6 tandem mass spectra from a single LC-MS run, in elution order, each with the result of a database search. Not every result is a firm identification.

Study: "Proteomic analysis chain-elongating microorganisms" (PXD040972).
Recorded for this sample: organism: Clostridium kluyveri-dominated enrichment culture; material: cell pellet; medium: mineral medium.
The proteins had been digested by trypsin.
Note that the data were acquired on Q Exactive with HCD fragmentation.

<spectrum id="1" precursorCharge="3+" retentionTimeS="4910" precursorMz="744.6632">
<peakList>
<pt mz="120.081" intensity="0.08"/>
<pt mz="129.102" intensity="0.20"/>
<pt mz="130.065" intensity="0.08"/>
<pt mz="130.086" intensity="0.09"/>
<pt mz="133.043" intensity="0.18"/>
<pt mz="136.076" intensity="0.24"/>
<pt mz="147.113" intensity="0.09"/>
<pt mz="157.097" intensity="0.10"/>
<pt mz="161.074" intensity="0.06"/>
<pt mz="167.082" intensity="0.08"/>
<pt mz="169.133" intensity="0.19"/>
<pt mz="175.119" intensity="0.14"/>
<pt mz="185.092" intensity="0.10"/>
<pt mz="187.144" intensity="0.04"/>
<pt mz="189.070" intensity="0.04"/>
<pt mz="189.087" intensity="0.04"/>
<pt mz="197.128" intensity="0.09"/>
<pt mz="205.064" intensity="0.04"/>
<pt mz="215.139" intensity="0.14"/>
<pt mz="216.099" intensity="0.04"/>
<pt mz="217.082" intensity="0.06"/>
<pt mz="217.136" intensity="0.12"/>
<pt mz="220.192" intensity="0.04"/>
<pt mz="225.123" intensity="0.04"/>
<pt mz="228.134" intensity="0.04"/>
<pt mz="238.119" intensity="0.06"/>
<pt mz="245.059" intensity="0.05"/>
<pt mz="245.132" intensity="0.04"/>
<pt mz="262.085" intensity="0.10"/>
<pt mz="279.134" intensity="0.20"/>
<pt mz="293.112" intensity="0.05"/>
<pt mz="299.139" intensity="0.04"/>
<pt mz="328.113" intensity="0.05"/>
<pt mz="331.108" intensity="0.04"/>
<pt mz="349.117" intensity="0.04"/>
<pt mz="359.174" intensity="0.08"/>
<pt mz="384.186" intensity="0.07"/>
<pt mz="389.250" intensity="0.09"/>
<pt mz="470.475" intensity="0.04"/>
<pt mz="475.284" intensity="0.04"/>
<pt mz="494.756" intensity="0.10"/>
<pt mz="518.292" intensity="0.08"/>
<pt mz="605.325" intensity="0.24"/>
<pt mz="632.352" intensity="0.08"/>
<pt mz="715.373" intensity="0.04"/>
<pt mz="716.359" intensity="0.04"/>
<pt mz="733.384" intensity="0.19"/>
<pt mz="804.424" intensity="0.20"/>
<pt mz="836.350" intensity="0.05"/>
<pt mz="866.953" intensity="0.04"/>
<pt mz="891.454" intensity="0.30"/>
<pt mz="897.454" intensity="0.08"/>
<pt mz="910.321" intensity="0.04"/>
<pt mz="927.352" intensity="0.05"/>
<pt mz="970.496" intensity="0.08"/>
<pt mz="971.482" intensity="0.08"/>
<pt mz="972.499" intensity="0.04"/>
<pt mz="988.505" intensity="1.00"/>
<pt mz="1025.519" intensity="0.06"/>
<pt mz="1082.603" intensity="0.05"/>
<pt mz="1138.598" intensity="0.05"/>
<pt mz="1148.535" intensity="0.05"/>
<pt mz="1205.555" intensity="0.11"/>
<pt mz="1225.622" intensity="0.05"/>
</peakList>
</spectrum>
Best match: LMNFGM[Oxidation]GC[Carbamidomethyl]VGC[Carbamidomethyl]PSAQSETLR picked at isotope +1
Certainty: 0.99
Matched peaks: {"y1": 175.119, "y3": 389.250, "y4": 518.292, "y5": 605.325, "y6": 733.384, "y7": 804.424, "y8": 891.454, "y9": 988.505, "y9^2": 494.756, "y10": 1148.535, "y11": 1205.555, "b2": 245.132, "b3": 359.174, "b8": 927.352, "y6-H2O": 715.373, "y6-NH3": 716.359, "y9-H2O": 970.496, "y9-NH3": 971.482, "b8-NH3": 910.321, "a2": 217.136, "int. VG-CO": 129.102, "int. VG": 157.097, "int. PS-H2O": 167.082, "int. PS": 185.092, "int. TL-CO": 187.144, "int. SE-CO": 189.087, "int. TL-H2O": 197.128, "int. GM[Oxidation]": 205.064, "int. TL": 215.139, "int. QS": 216.099, "int. SE": 217.082, "int. GM[Oxidation]G": 262.085, "int. PSAQ": 384.186, "imm. F": 120.081, "imm. C(cam)": 133.043}

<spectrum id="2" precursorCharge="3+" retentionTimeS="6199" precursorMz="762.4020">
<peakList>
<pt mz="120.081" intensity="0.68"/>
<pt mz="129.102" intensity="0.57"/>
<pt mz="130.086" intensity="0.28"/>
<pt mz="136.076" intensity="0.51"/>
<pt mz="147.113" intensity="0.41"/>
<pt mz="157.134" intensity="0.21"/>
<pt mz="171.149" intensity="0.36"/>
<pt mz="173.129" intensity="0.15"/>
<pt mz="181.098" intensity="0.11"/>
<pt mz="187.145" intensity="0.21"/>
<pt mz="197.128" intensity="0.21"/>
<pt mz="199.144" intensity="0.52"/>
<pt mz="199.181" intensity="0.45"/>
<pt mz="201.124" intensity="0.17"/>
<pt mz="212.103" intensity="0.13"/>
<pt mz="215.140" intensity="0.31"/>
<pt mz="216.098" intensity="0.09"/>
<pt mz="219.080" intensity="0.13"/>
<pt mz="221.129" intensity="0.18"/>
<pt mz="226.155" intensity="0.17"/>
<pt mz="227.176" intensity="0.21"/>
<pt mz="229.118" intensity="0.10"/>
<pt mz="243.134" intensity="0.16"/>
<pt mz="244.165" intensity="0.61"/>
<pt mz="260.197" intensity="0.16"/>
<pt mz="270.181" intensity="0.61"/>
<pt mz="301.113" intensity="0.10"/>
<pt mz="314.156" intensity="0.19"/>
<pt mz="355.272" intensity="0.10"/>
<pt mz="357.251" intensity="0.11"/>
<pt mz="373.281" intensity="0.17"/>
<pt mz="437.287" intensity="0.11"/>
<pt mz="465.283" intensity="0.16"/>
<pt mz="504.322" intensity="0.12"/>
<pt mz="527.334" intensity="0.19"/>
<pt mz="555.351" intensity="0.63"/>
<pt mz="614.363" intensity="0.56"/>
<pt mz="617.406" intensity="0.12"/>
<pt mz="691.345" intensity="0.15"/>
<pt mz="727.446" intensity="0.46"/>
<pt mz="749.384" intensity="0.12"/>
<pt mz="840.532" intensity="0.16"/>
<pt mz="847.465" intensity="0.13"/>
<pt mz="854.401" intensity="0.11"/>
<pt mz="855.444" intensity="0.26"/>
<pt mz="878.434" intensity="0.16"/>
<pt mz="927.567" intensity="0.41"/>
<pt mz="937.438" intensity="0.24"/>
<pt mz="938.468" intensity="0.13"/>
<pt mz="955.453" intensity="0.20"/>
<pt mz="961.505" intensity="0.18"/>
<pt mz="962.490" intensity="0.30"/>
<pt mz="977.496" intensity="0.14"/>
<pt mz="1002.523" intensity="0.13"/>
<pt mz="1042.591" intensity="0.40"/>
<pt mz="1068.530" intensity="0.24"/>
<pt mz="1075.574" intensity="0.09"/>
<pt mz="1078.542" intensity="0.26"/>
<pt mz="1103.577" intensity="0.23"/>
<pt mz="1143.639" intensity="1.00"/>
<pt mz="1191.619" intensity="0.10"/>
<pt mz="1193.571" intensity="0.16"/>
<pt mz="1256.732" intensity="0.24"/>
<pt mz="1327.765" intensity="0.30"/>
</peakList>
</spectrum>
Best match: KVNEGYYTLITFNADPTLPK picked at isotope +1
Certainty: 0.99
Matched peaks: {"y1": 147.113, "y2": 244.165, "y3": 357.251, "y5": 555.351, "y8": 855.444, "y9": 1002.523, "y10": 1103.577, "y19^2": 1078.542, "b6": 691.345, "b7": 854.401, "b8": 955.453, "b9": 1068.530, "y1-H2O": 129.102, "y1-NH3": 130.086, "y2-H2O": 226.155, "b8-H2O": 937.438, "int. NEG": 301.113, "imm. F": 120.081, "imm. Y": 136.076}

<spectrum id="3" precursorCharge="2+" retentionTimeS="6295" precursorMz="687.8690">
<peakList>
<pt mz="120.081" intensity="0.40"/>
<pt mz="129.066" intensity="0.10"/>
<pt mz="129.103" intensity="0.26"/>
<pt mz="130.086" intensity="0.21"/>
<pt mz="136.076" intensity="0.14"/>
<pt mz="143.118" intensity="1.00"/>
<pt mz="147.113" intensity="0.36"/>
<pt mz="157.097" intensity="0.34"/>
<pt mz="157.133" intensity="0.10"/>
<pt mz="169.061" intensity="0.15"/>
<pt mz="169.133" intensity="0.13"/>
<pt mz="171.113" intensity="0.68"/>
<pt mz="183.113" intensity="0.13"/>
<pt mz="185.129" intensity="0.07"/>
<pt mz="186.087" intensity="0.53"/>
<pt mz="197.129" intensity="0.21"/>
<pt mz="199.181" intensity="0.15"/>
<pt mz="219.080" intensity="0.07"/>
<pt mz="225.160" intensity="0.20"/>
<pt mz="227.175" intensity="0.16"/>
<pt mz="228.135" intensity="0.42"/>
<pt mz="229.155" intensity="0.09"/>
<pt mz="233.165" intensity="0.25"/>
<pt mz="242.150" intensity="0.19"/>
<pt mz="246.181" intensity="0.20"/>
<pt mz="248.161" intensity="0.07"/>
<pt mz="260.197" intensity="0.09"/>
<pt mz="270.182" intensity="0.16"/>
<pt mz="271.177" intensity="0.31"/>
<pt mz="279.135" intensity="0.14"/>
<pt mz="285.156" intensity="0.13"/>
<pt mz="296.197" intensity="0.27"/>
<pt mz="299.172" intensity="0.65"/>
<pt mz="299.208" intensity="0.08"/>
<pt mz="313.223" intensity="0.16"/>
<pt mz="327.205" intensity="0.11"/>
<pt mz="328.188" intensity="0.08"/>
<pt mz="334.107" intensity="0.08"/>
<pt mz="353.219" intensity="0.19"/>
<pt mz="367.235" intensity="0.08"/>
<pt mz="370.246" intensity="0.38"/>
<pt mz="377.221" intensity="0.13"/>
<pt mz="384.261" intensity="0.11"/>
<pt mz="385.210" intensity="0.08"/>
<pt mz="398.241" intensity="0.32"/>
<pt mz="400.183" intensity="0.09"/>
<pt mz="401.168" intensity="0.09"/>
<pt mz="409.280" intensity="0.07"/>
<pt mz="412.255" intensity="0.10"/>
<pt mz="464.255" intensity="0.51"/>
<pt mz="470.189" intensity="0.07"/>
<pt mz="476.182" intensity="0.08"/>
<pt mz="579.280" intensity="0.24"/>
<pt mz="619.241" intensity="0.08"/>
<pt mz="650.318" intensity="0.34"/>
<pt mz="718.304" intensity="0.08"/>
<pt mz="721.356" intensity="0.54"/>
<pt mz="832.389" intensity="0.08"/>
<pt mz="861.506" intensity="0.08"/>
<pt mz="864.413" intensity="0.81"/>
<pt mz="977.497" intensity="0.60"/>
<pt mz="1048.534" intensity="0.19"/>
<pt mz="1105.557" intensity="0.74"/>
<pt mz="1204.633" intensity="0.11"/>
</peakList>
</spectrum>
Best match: GLVGAIE[Methyl]AADSMVK
Certainty: 0.90
Matched peaks: {"y1": 147.113, "y2": 246.181, "y3": 377.221, "y4": 464.255, "y5": 579.280, "y6": 650.318, "y7": 721.356, "y8": 864.413, "y9": 977.497, "y10": 1048.534, "y11": 1105.557, "y12": 1204.633, "b2": 171.113, "b3": 270.182, "b4": 327.205, "b5": 398.241, "y1-H2O": 129.103, "y1-NH3": 130.086, "y2-NH3": 229.155, "a2": 143.118, "a4": 299.208, "a5": 370.246, "int. GA": 129.066, "int. VG": 157.097, "int. AI-CO": 157.133, "int. AI": 185.129, "int. SM": 219.080, "int. VGA": 228.135, "int. GAI": 242.150, "int. AIE[Methyl]": 328.188, "int. DSM": 334.107, "int. GAIE[Methyl]": 385.210, "int. E[Methyl]AAD": 401.168}

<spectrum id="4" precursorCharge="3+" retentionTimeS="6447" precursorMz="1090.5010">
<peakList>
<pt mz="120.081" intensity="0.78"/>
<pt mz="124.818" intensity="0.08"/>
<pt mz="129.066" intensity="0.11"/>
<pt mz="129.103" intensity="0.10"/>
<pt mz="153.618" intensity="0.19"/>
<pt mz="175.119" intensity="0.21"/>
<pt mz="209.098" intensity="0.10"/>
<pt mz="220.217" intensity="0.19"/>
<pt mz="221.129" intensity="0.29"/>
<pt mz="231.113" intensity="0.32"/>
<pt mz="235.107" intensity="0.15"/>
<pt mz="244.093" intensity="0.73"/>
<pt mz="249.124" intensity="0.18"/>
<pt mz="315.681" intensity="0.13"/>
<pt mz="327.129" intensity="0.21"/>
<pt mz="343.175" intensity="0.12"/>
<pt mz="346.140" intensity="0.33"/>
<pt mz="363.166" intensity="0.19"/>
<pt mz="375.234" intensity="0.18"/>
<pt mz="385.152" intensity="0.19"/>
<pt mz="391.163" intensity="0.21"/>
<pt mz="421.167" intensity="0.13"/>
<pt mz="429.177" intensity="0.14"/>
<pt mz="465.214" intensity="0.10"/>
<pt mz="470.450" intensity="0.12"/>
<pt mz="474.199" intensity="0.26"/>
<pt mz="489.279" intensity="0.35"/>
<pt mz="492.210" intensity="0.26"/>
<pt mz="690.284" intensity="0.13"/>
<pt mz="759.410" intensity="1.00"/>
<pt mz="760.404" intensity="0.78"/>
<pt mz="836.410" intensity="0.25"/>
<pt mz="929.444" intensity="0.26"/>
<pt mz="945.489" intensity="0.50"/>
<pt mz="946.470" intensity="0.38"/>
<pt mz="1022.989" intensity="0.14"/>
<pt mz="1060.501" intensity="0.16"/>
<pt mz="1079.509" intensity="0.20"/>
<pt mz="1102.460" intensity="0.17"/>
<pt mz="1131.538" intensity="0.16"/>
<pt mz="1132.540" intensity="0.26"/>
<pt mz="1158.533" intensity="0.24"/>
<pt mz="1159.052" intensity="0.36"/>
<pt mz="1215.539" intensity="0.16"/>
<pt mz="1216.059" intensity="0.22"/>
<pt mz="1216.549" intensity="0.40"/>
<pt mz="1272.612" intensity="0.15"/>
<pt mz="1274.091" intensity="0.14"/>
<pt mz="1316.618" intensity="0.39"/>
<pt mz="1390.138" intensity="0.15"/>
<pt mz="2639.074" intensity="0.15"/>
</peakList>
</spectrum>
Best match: AGDFTFSIDGTNADADRADVVADAN[Deamidated]GVNNTVR
Certainty: 0.95
Matched peaks: {"y1": 175.119, "y3": 375.234, "y4": 489.279, "y7": 759.410, "y10": 1060.501, "y11": 1131.538, "y18^2": 929.444, "y21^2": 1079.509, "y23^2": 1158.533, "y24^2": 1216.059, "y25^2": 1272.612, "b2": 129.066, "b3": 244.093, "b4": 391.163, "b5": 492.210, "b5-H2O": 474.199, "a4": 363.166, "int. FT-CO": 221.129, "int. FT-H2O": 231.113, "int. FS": 235.107, "int. FT": 249.124, "int. ADR": 343.175, "imm. F": 120.081}

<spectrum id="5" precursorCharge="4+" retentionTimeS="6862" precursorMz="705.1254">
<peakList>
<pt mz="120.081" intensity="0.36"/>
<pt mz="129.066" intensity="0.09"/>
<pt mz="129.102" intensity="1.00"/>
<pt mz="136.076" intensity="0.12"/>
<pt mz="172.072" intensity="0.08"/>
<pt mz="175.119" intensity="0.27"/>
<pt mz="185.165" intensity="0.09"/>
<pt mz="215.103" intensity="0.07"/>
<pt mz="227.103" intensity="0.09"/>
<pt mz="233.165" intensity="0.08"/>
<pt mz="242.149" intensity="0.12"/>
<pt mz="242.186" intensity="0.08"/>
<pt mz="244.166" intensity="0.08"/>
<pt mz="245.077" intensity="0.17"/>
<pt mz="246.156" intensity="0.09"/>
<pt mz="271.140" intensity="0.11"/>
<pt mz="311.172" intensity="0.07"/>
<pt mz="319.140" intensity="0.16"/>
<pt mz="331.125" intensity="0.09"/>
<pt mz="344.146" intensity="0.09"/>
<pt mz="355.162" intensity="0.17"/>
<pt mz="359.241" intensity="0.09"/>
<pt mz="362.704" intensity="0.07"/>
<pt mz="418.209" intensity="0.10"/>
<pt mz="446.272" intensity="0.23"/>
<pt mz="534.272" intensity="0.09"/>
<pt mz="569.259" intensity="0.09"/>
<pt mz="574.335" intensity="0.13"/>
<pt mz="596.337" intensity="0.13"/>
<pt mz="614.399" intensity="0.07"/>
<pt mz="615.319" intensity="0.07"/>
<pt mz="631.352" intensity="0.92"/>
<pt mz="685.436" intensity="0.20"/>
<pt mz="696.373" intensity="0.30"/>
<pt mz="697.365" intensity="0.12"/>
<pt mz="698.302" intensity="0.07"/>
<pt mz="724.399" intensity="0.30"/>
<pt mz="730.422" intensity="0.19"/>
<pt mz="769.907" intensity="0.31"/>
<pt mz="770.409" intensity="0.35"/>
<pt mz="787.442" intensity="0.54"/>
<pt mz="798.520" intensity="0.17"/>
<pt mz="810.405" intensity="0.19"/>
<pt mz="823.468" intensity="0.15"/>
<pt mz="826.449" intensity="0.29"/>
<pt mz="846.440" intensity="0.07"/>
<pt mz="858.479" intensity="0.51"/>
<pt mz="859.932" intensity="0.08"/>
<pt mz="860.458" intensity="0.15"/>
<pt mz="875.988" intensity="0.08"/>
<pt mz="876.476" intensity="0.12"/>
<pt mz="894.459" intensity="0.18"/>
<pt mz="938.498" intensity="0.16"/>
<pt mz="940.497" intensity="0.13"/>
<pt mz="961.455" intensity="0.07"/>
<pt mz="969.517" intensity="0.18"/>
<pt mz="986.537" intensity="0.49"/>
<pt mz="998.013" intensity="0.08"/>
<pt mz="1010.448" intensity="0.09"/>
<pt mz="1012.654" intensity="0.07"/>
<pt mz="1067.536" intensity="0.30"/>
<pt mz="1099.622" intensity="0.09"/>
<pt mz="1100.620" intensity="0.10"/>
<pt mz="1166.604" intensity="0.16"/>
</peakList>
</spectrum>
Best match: no reliable match

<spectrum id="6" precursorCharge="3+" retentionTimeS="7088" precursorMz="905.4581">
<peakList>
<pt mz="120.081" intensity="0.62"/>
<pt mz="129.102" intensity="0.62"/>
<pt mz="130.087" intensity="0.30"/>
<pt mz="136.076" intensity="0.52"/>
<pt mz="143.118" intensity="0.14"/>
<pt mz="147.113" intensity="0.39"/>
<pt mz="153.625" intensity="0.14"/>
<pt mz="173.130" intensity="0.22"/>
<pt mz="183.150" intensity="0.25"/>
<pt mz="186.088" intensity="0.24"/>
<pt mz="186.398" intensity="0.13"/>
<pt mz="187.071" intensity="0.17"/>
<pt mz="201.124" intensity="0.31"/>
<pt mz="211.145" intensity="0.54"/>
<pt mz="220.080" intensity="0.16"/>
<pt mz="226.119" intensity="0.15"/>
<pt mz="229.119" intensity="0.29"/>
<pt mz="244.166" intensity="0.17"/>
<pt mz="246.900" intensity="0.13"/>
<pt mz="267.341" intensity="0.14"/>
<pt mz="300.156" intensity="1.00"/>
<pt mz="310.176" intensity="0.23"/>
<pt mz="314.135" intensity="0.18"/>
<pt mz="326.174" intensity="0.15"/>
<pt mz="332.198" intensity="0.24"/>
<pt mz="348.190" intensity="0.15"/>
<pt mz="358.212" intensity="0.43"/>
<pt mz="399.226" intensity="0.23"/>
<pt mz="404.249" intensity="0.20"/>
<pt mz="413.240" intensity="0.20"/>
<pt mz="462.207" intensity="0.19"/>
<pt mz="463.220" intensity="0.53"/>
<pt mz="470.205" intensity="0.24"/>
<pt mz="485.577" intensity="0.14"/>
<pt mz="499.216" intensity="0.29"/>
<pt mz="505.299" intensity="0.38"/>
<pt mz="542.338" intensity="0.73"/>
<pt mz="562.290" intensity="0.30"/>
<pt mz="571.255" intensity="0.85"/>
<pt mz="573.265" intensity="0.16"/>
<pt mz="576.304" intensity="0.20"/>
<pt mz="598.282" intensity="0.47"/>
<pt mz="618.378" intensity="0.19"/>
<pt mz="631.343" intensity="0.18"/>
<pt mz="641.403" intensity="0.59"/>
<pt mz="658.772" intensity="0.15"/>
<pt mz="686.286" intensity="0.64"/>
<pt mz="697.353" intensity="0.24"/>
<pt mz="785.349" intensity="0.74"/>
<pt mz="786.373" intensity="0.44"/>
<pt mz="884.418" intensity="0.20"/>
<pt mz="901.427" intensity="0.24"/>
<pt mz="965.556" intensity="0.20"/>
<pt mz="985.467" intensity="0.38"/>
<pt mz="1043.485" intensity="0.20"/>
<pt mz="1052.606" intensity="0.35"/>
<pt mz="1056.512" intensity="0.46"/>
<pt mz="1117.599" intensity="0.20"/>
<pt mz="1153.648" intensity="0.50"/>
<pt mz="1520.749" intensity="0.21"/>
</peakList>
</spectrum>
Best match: IDALYVPTDNAVVSSIATVVN[Deamidated]TC[Carbamidomethyl]YK
Certainty: 0.99
Matched peaks: {"y1": 147.113, "y2": 310.176, "y3": 470.205, "y4": 571.255, "y5": 686.286, "y6": 785.349, "y7": 884.418, "y8": 985.467, "y9": 1056.512, "b2": 229.119, "b3": 300.156, "b4": 413.240, "b5": 576.304, "y1-H2O": 129.102, "y1-NH3": 130.087, "a2": 201.124, "int. PTD": 314.135, "int. ALY": 348.190, "int. DALY": 463.220, "int. PTDNA": 499.216, "int. PTDNAV": 598.282, "imm. Y": 136.076}